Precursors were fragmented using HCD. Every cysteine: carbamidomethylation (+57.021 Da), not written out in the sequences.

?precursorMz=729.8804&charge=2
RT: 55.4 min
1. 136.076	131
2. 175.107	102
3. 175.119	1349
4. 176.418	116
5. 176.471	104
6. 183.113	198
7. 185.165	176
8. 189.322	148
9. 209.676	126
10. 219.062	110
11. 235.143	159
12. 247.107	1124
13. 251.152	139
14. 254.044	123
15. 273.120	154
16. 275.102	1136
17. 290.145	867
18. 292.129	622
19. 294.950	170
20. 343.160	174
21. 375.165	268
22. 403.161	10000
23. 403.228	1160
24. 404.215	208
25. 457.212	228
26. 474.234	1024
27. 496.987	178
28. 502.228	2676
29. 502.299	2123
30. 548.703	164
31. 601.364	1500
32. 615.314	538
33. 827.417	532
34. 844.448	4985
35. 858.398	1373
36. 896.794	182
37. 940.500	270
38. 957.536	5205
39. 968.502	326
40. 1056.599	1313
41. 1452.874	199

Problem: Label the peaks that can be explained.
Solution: 175.119 y1 | 290.145 y2 | 403.228 y3 | 502.299 y4 | 601.364 y5 | 844.448 y7 | 957.536 y8 | 1056.599 y9 | 275.102 b2 | 403.161 b3 | 502.228 b4 | 615.314 b5 | 858.398 b7 | 273.120 y2-17 | 827.417 y7-17 | 940.500 y8-17 | 247.107 a2 | 375.165 a3 | 474.234 a4 | 292.129 int(YQ) | 343.160 int(NEV) | 136.076 imm Y

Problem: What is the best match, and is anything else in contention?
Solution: [-17.0265]-QYQVLNEVVIDR - almost certain

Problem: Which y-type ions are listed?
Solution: y1, y2, y3, y4, y5, y7, y8 and y9.